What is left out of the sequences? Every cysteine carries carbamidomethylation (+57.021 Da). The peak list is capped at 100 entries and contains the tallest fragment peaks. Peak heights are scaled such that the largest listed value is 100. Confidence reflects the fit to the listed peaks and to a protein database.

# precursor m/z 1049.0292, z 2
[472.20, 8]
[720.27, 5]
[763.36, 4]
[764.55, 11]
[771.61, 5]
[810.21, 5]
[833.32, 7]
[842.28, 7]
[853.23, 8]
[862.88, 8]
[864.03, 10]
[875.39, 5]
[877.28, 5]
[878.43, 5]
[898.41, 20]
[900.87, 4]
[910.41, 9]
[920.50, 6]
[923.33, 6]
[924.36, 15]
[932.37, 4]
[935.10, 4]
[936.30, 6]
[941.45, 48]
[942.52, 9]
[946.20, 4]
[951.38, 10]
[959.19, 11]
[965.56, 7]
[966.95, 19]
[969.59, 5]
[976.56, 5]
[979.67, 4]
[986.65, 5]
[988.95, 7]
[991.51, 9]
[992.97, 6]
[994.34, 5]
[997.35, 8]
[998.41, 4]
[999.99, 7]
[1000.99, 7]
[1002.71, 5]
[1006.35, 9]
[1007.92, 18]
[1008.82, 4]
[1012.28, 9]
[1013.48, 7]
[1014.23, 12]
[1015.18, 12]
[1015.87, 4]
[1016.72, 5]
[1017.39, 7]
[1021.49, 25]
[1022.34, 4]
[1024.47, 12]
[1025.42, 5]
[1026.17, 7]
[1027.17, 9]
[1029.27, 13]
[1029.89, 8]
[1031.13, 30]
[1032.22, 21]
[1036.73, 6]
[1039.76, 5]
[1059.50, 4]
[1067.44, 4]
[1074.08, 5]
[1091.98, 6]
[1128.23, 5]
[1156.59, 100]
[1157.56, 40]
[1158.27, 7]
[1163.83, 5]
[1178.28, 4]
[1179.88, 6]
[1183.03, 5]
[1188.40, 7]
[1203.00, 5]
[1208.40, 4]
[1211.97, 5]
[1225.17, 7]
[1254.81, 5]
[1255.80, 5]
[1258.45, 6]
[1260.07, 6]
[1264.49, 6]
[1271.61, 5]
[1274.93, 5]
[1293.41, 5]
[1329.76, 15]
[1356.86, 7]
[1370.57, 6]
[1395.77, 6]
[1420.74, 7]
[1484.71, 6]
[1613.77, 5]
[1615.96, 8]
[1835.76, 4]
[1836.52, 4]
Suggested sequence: ILEGADQDVPPELLDMVSR (confident)
Modified residues: none
Molecular formula: C90H149N23O32S
Error: -1.0 ppm
Share of listed intensity explained: 31%
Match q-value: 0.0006
Stretches of unproven order: I1-A5, D6-Q7, P11-E12, L14-R19
Annotated peaks: 720.27 [y_6]; 833.32 [y_7]; 1059.50 [y_9]; 1156.59 [y_10]; 1370.57 [y_12]; 1613.77 [y_14]; 842.28 [b_8]; 941.45 [b_9]; 1264.49 [b_12]; 924.36 [b_9-NH3]; 1021.49 [b_10-NH3]; 942.52 [b_9+i]; 1022.34 [b_10-NH3+i]; 1157.56 [y_10+i]

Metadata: The digesting enzyme was trypsin. For these spectra the fragmentation method was CID. Fragment tolerance: 0.5 m/z.